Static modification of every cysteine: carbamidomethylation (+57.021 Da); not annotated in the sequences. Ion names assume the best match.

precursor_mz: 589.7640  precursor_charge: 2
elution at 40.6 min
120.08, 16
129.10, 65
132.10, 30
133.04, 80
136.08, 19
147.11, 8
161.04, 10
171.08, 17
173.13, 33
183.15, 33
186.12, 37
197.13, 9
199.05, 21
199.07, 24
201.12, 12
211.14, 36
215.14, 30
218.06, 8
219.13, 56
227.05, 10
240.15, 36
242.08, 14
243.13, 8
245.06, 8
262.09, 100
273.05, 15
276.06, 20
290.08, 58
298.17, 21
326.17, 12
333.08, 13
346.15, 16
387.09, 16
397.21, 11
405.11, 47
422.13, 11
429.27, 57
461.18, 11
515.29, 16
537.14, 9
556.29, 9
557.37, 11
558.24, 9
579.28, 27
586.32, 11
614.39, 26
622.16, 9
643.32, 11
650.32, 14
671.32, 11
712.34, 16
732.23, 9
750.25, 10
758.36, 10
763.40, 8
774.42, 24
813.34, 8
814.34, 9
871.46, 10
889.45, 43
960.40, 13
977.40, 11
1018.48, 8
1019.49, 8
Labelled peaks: 132.10 [y1], 219.13 [y2], 429.27 [y4], 557.37 [y5], 614.39 [y6], 774.42 [y7], 889.45 [y8], 1018.48 [y9], 290.08 [b2], 405.11 [b3], 622.16 [b5], 750.25 [b6], 960.40 [b8], 201.12 [y2-H2O], 387.09 [b3-H2O], 133.04 [a1], 262.09 [a2], 183.15 [int(PL-CO)], 186.12 [int(GK)], 211.14 [int(PL)], 218.06 [int(CG)], 276.06 [int(DC)], 298.17 [int(PLS)], 333.08 [int(DCG)], 346.15 [int(CGK)], 461.18 [int(DCGK)], 1019.49 [y9 isotope]
ID: CEDCGKPLSI
Estimated probability: 0.99
Other possibilities: none
Formula: C47H79N13O18S2
Calculated monoisotopic mass: 1177.5107 Da
Precursor mass error: +2.3 ppm
Share of listed intensity explained: 58%
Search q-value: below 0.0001
Protein: Zyxin (ZYX, Q15942)
Protein positions: 537-546
Order not fixed by the main ion series: P7-L8

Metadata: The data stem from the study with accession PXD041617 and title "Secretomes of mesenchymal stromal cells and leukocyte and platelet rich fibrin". The analysed material came from Homo sapiens. Sample details: material: L-PRF conditioned medium; extract: conditioned medium, 3 kDa ultrafiltration. The peptides result from digestion with trypsin. Recorded with HCD fragmentation (instrument: LTQ Orbitrap Elite).